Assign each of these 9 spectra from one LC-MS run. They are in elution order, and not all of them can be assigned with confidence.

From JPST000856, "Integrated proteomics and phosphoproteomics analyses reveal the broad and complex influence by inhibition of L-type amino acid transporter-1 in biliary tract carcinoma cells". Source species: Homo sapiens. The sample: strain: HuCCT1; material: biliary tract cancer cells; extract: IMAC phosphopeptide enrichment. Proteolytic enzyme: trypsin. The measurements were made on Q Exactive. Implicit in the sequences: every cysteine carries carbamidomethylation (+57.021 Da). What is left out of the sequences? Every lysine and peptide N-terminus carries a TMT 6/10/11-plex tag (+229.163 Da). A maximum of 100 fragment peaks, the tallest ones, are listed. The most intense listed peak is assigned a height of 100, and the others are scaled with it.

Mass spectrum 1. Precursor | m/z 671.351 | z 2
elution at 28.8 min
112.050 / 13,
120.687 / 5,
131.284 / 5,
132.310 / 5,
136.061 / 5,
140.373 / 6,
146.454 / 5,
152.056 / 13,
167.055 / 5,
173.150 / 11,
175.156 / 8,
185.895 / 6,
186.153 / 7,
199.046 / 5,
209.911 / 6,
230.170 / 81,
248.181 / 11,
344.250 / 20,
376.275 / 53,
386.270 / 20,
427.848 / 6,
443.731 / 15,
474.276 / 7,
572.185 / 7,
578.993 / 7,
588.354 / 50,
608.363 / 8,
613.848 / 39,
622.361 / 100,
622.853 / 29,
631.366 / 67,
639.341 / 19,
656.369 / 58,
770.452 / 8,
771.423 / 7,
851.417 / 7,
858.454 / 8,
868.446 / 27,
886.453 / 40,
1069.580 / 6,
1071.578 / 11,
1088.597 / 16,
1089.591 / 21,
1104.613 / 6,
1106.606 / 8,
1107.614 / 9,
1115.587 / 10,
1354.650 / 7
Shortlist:
1. RSNS[Phospho]PDK [85%]
Annotated peaks:
- cleaved tag, 230.170
- y1, 376.275
- b1, 386.270
- y2-NH3, 474.276
- y3, 588.354
- precursor-H3PO4++, 622.361
- b4-H3PO4, 656.369
- y5-H3PO4, 771.423
- y6-H3PO4, 858.454
- b6-H3PO4, 868.446

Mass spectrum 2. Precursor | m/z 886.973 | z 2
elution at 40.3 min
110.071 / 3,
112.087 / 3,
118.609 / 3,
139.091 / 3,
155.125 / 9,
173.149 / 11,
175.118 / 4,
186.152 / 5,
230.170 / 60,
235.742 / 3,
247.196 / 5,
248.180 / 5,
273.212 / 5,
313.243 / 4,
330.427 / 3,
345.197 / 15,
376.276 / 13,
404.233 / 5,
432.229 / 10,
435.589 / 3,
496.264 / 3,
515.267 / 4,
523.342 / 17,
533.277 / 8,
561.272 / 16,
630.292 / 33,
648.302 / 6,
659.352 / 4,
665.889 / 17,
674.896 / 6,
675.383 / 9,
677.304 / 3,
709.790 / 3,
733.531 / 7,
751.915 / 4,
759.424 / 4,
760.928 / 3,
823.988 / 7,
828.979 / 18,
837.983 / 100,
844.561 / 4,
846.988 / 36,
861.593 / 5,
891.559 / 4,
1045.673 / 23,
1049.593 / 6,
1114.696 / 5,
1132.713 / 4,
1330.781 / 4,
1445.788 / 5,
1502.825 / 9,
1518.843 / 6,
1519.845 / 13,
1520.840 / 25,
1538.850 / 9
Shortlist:
1. DSES[Phospho]PSQKK [99%]
Annotated peaks:
- cleaved tag, 230.170
- b1, 345.197
- y1, 376.276
- a2, 404.233
- b2, 432.229
- y5++, 523.342
- a3, 533.277
- b3, 561.272
- b4-H3PO4, 630.292
- y8-H3PO4++, 665.889
- y2, 733.531
- precursor-H3PO4++, 837.983
- y3-NH3, 844.561
- y3, 861.593
- y5, 1045.673
- y6-H3PO4, 1114.696
- y8-H3PO4, 1330.781

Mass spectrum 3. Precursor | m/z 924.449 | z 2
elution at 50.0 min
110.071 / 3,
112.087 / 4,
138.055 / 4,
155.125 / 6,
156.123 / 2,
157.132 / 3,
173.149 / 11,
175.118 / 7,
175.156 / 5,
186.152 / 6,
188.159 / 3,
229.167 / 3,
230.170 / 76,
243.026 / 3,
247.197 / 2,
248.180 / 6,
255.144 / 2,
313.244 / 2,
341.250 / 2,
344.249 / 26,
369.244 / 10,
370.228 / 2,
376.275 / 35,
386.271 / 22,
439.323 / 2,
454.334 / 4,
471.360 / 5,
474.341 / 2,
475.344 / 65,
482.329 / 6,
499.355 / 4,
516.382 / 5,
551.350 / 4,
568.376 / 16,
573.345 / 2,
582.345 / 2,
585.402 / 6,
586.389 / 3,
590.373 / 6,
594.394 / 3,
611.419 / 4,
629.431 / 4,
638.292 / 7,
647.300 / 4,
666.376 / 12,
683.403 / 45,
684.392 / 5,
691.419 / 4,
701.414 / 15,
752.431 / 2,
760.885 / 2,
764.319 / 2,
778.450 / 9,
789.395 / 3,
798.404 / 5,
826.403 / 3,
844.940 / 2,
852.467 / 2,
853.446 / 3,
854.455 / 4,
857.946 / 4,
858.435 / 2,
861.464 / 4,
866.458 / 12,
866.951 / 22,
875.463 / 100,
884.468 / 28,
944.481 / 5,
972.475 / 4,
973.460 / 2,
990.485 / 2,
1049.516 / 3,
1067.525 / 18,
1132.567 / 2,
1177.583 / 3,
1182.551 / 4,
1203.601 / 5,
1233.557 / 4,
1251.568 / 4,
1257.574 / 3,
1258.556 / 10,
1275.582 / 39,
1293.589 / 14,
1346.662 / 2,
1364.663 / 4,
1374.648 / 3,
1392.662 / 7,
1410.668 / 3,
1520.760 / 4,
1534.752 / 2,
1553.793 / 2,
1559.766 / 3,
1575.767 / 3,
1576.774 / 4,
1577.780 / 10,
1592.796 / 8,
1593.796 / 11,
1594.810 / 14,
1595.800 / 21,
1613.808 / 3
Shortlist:
1. RLSDCES[Phospho]TDVK [70%]
2. RLS[Phospho]DCESTDVK [20%]
Positional isomers that this scan does not fully resolve.
Annotated peaks for the leading candidate:
- immonium R-NH3, 112.087
- cleaved tag, 230.170
- y1, 376.275
- b1, 386.271
- a2, 471.360
- y2, 475.344
- b2-NH3, 482.329
- b2, 499.355
- b3-H2O, 568.376
- y3-NH3, 573.345
- b3, 586.389
- y3, 590.373
- b9-H3PO4++, 638.292
- b4-H2O, 683.403
- b4-NH3, 684.392
- y4, 691.419
- b4, 701.414
- precursor-H3PO4++, 875.463
- b6-H2O, 972.475
- b6-NH3, 973.460
- b6, 990.485
- y7-H3PO4, 1049.516
- y9-H3PO4, 1251.568
- b9-H3PO4, 1275.582
- y10-H3PO4, 1364.663
- b10-H3PO4, 1374.648

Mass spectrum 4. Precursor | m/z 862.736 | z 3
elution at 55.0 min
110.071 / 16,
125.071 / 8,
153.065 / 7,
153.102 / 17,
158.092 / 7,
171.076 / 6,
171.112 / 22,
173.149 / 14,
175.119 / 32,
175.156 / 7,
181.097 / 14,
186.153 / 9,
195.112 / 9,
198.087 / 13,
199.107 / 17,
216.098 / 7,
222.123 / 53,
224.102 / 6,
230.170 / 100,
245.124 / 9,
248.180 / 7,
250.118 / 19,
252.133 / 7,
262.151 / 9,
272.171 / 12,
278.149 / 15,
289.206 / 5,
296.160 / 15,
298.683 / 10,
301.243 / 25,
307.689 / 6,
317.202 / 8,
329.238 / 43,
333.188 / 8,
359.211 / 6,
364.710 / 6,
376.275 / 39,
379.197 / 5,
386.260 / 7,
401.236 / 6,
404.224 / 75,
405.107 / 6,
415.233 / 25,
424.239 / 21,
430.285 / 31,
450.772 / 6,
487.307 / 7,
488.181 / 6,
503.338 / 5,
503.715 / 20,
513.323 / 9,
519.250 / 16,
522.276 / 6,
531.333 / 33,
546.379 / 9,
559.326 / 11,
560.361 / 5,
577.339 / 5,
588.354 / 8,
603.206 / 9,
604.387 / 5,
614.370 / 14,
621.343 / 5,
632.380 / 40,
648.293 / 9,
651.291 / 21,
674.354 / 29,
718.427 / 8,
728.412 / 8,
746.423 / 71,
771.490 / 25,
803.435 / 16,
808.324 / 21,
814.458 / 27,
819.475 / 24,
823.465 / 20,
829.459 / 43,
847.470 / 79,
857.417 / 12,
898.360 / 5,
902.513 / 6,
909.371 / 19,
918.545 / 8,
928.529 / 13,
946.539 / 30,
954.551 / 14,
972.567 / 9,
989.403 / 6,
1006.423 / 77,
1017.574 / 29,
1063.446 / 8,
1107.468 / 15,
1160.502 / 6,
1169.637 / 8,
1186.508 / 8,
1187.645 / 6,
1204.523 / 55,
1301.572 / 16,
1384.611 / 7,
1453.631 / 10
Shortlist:
1. VTTTNTVAST[Phospho]PPTPTCEDAASR [85%]
2. VTTTNTVAS[Phospho]TPPTPTCEDAASR [15%]
Positional isomers that this scan does not fully resolve.
Annotated peaks for the leading candidate:
- y1-NH3, 158.092
- int(VA), 171.112
- y1, 175.119
- int(PT-H2O), 181.097
- int(PP), 195.112
- int(TN-H2O), 198.087
- int(PT), 199.107
- int(TN), 216.098
- cleaved tag, 230.170
- y2-NH3, 245.124
- y2, 262.151
- int(PPT-H2O), 278.149
- int(PPT), 296.160
- a1, 301.243
- b1, 329.238
- y3, 333.188
- y4, 404.224
- int(CED), 405.107
- b2, 430.285
- int(PTCE), 488.181
- a3, 503.338
- y9++, 503.715
- b3-H2O, 513.323
- y5, 519.250
- b3, 531.333
- int(PTCED), 603.206
- a4, 604.387
- b4-H2O, 614.370
- b4, 632.380
- y6, 648.293
- y12++, 651.291
- a5, 718.427
- b5-H2O, 728.412
- b5, 746.423
- y7, 808.324
- a6, 819.475
- b6-H2O, 829.459
- b6, 847.470
- y8, 909.371
- a7, 918.545
- b7-H2O, 928.529
- b7, 946.539
- y9-NH3, 989.403
- y9, 1006.423
- b8, 1017.574
- y10, 1107.468
- y11-H2O, 1186.508
- b10-H3PO4, 1187.645
- y11, 1204.523
- y12, 1301.572
- y13-H3PO4, 1384.611

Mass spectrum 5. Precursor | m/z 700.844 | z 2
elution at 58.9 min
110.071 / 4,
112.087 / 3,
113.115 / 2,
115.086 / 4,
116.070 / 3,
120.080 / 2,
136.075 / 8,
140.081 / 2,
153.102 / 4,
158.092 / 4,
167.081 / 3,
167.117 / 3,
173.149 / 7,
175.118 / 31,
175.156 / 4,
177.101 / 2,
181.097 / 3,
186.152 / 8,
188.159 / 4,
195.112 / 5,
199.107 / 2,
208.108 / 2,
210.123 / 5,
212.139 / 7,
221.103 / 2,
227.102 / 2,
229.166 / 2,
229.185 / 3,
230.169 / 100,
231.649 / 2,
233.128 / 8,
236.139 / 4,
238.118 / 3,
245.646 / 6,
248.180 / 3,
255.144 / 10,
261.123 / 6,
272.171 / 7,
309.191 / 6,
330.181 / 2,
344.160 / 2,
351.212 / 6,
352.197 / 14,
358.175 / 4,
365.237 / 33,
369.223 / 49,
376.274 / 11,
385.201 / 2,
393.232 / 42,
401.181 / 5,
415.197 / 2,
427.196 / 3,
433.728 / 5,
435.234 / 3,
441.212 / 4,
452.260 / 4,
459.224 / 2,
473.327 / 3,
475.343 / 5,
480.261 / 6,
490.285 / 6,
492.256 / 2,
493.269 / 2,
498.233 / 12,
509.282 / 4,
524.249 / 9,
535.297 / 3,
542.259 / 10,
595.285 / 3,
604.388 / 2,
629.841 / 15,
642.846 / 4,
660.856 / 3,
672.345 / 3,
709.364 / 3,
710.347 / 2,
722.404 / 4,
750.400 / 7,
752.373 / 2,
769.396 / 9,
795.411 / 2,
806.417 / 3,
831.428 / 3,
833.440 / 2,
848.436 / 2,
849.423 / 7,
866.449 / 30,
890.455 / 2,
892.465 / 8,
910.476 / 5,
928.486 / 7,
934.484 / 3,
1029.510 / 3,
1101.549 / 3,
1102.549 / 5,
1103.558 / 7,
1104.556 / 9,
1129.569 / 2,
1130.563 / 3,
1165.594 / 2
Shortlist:
1. YPPYTT[Phospho]PPR [95%]
Annotated peaks:
- immonium R-NH3, 112.087
- immonium Y, 136.075
- y1-NH3, 158.092
- y1, 175.118
- cleaved tag, 230.169
- y2-NH3, 255.144
- y2, 272.171
- y3-H2O, 351.212
- y3-NH3, 352.197
- int(PPY), 358.175
- a1, 365.237
- y3, 369.223
- b1, 393.232
- y4-H3PO4, 452.260
- int(PPYT), 459.224
- b2, 490.285
- a4, 722.404
- b4, 750.400
- b5-H2O, 833.440
- y8-H3PO4, 910.476
- b6-H3PO4, 934.484

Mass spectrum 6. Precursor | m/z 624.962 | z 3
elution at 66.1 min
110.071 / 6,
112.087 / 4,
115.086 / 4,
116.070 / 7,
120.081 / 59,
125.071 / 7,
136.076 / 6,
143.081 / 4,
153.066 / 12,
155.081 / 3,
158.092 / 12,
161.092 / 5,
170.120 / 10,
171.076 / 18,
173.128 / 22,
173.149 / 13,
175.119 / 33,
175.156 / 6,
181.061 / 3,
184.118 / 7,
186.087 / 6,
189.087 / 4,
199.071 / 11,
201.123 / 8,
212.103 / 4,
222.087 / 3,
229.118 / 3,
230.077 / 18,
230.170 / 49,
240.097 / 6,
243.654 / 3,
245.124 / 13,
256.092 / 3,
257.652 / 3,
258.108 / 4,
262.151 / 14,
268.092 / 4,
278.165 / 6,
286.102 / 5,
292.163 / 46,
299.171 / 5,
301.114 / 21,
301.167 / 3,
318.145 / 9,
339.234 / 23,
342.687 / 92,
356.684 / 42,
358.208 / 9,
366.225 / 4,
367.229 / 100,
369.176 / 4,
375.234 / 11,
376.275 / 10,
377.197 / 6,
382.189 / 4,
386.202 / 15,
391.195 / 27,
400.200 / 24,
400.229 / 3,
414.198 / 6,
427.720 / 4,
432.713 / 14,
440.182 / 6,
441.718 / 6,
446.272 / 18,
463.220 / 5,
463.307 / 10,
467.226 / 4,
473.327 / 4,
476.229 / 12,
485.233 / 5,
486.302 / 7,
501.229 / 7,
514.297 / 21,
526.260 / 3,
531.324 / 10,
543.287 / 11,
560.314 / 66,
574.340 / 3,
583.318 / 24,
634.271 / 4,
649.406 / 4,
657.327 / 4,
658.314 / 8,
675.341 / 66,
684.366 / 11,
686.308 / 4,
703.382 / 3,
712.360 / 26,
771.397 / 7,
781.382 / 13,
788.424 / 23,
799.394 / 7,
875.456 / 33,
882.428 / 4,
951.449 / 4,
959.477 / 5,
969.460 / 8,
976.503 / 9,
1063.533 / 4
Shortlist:
1. HFS[Phospho]ESTSIDNALSR [99%]
Annotated peaks:
- immonium H, 110.071
- immonium R-NH3, 112.087
- immonium F, 120.081
- y1-NH3, 158.092
- int(ST-CO), 161.092
- int(ST-H2O), 171.076
- int(SI-CO), 173.128
- y1, 175.119
- b1++, 184.118
- int(NA), 186.087
- int(ST), 189.087
- int(SI), 201.123
- int(ID), 229.118
- int(DN), 230.077
- cleaved tag, 230.170
- y2-NH3, 245.124
- b2++, 257.652
- y2, 262.151
- b3-H3PO4++, 292.163
- int(NAL), 299.171
- int(DNA), 301.114
- a1, 339.234
- b4-H3PO4++, 356.684
- y3-NH3, 358.208
- b1, 367.229
- y3, 375.234
- y7-NH3++, 386.202
- b5-H3PO4++, 400.200
- int(IDNA), 414.198
- b5-H2O++, 440.182
- y4, 446.272
- a2, 486.302
- b2, 514.297
- y5-NH3, 543.287
- y5, 560.314
- b3-H3PO4, 583.318
- y6-H2O, 657.327
- y6-NH3, 658.314
- y6, 675.341
- b4-H3PO4, 712.360
- y7-NH3, 771.397
- y7, 788.424
- b5-H3PO4, 799.394
- y8, 875.456
- y9-NH3, 959.477
- y9, 976.503
- y10, 1063.533

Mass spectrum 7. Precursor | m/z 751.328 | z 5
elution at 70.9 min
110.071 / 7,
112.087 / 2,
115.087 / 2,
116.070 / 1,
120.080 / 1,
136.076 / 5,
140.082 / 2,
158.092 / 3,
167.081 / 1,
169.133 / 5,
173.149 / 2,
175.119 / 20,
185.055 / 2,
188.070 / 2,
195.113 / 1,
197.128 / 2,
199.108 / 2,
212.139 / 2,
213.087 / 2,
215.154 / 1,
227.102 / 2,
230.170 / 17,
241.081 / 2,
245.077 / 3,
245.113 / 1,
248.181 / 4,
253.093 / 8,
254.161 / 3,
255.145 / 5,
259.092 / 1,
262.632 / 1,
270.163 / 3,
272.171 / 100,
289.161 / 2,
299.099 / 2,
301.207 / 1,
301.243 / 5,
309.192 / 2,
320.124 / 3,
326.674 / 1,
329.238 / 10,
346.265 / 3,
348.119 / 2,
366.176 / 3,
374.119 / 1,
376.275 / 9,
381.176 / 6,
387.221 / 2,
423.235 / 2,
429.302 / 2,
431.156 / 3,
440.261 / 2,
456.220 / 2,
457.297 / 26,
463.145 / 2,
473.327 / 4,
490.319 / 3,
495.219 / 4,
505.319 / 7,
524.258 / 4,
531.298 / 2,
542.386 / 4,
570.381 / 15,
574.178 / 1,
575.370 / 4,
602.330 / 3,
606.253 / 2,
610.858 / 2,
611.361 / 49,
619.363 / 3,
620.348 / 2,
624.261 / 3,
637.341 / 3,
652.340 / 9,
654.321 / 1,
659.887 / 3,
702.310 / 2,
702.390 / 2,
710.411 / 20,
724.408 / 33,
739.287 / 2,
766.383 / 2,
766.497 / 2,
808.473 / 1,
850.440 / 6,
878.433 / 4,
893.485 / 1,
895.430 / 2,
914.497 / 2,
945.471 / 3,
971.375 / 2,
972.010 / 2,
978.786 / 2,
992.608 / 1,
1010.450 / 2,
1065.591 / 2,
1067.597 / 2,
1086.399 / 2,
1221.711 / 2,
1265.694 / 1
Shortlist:
1. VQIPVSRPDPEPVS[Phospho]DNEEDSY[Phospho]DEEIHDPR [50%]
2. VQIPVSRPDPEPVS[Phospho]DNEEDS[Phospho]YDEEIHDPR [35%]
3. VQIPVSRPDPEPVSDNEEDS[Phospho]Y[Phospho]DEEIHDPR [15%]
Positional isomers that this scan does not fully resolve.
Annotated peaks for the leading candidate:
- immonium H, 110.071
- immonium R-NH3, 112.087
- immonium Y, 136.076
- y1-NH3, 158.092
- int(PV-CO), 169.133
- y1, 175.119
- int(PV), 197.128
- int(PE-CO), 199.108
- int(PD), 213.087
- int(PE), 227.102
- cleaved tag, 230.170
- int(EE-H2O), 241.081
- int(ED), 245.077
- int(HD), 253.093
- y2-H2O, 254.161
- y2-NH3, 255.145
- int(EE), 259.092
- y4++, 262.632
- y2, 272.171
- a1, 301.243
- b1, 329.238
- int(IHD), 366.176
- int(EED), 374.119
- a2, 429.302
- int(PVSR), 440.261
- int(SRPD), 456.220
- b2, 457.297
- int(EIHD), 495.219
- b7++, 505.319
- y4, 524.258
- a3, 542.386
- b3, 570.381
- b9++, 611.361
- y5, 637.341
- int(PVSRPD), 652.340
- b10++, 659.887
- b11++, 724.408
- y6, 766.383
- b5, 766.497
- y7, 895.430
- b15-H3PO4++, 914.497
- b7-NH3, 992.608
- y8, 1010.450
- b9, 1221.711

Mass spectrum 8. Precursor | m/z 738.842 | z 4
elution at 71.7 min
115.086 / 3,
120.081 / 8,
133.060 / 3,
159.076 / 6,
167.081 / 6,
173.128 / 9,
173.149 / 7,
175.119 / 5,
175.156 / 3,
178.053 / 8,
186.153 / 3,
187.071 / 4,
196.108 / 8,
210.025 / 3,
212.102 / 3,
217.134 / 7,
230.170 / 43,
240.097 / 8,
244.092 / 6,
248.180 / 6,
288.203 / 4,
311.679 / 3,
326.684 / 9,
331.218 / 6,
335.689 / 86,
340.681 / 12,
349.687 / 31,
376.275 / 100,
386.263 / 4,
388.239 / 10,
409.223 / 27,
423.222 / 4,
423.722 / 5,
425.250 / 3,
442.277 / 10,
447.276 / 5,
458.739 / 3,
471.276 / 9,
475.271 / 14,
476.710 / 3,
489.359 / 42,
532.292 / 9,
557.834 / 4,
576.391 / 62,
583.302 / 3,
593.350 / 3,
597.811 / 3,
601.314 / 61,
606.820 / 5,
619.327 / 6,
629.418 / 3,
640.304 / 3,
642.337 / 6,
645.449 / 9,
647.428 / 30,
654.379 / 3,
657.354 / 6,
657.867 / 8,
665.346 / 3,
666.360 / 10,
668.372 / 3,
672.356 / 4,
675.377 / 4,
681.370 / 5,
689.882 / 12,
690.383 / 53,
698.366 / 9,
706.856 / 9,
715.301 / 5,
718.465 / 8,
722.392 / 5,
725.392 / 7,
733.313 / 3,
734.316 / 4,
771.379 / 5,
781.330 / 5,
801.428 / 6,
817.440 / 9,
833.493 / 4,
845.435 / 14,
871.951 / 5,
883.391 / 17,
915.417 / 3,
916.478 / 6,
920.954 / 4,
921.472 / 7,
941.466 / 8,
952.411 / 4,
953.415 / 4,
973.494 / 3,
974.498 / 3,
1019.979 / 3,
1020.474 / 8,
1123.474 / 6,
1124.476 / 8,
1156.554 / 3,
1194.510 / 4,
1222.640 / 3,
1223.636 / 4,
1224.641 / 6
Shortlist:
1. TGSGS[Phospho]PFAGNS[Phospho]PAREGEQDAASLK [99%]
Annotated peaks:
- immonium F, 120.081
- cleaved tag, 230.170
- b1, 331.218
- y1, 376.275
- b2, 388.239
- a3, 447.276
- b3, 475.271
- y2, 489.359
- b4, 532.292
- y3, 576.391
- b5-H3PO4, 601.314
- y4-H2O, 629.418
- int(PAREGE), 640.304
- y4, 647.428
- b6-H3PO4, 698.366
- y5, 718.465
- y6, 833.493
- b7-H3PO4, 845.435
- b8-H3PO4, 916.478
- b9-H3PO4, 973.494
- b9-H3PO4 iso1, 974.498

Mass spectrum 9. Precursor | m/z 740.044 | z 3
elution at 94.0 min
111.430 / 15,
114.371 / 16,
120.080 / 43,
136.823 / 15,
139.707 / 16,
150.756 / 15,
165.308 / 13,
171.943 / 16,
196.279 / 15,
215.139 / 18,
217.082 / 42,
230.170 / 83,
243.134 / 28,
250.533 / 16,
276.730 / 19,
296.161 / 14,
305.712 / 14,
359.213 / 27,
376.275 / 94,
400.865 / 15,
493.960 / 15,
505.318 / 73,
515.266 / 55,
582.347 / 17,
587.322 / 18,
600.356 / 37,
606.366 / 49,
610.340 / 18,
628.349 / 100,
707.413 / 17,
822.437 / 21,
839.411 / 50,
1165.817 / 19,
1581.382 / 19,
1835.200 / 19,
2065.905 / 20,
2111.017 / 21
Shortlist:
1. ESS[Phospho]LLVSELEDTTEK [75%]
2. ES[Phospho]SLLVSELEDTTEK [20%]
Positional isomers that this scan does not fully resolve.
Annotated peaks for the leading candidate:
- int(EL-CO), 215.139
- int(SE), 217.082
- cleaved tag, 230.170
- int(EL), 243.134
- b1, 359.213
- y1, 376.275
- y2, 505.318
- b3-H3PO4, 515.266
- y3, 606.366
- b4-H3PO4, 628.349
- y4, 707.413
- y5, 822.437
- b5, 839.411